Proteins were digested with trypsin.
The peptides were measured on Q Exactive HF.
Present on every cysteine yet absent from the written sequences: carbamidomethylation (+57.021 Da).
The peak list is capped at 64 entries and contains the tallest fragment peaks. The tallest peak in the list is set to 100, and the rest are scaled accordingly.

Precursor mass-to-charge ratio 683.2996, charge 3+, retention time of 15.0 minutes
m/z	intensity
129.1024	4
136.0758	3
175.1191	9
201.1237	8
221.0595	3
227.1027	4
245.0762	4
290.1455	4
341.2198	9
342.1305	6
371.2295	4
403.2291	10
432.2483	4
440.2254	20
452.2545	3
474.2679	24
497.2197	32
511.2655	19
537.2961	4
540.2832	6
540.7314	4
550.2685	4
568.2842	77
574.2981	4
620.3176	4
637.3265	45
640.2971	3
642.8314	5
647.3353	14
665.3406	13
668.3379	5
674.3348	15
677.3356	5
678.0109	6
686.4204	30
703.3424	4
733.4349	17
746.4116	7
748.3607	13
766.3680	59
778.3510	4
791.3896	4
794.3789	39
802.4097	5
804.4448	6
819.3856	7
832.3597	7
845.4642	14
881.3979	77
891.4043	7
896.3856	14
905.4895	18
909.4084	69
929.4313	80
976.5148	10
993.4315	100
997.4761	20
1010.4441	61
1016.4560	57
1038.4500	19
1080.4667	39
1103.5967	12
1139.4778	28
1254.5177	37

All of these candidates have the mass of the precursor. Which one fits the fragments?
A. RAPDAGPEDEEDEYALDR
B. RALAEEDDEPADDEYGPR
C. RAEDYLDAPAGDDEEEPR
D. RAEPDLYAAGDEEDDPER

Answer: A
Series b and y, matched ions: 17 for A, 1 for B, 2 for C and 1 for D.

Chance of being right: 0.99
Matched peaks:
* 136.0758 = immonium Y
* 175.1191 = y1
* 227.1027 = internal PE
* 245.0762 = internal ED
* 290.1455 = y2
* 342.1305 = internal PED
* 403.2291 = y3
* 440.2254 = b4
* 474.2679 = y4
* 511.2655 = b5
* 550.2685 = b6-H2O
* 568.2842 = b6
* 637.3265 = y5
* 647.3353 = b7-H2O
* 665.3406 = b7
* 748.3607 = y6-H2O
* 766.3680 = y6
* 794.3789 = b8
* 881.3979 = y7
* 891.4043 = b9-H2O
* 909.4084 = b9
* 1010.4441 = y8
* 1038.4500 = b10
* 1139.4778 = y9
* 1254.5177 = y10